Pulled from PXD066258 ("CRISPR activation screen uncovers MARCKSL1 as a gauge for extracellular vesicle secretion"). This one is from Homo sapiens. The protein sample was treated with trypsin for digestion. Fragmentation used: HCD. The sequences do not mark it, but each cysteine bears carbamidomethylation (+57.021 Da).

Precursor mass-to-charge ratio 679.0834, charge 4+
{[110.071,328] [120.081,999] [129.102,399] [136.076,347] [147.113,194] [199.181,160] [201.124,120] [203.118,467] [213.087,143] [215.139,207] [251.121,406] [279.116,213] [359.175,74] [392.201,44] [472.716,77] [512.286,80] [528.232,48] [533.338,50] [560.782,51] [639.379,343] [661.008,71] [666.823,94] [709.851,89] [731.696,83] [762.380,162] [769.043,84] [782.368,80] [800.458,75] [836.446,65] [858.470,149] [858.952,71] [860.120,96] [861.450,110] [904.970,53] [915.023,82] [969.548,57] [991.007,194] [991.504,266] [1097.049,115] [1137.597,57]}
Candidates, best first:
  FMLEPDPEHRPDIFQVSYFAFK 90%
Formula: C129H181N29O34S
Theoretical neutral mass: 2712.3046 Da
Explained intensity: 61%
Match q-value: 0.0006
Neutral mass: 2712.304 Da
Ion assignments:
  110.071 imm H
  120.081 imm F
  129.102 y1-H2O
  136.076 imm Y
  147.113 y1
  213.087 int(PD)
  251.121 a2
  279.116 b2
  392.201 b3
  512.286 y4
  661.008 y16+++
  731.696 y18+++
  762.380 y6
  861.450 y7
  991.007 y16++
  991.504 y16++ 13C
  1097.049 y18++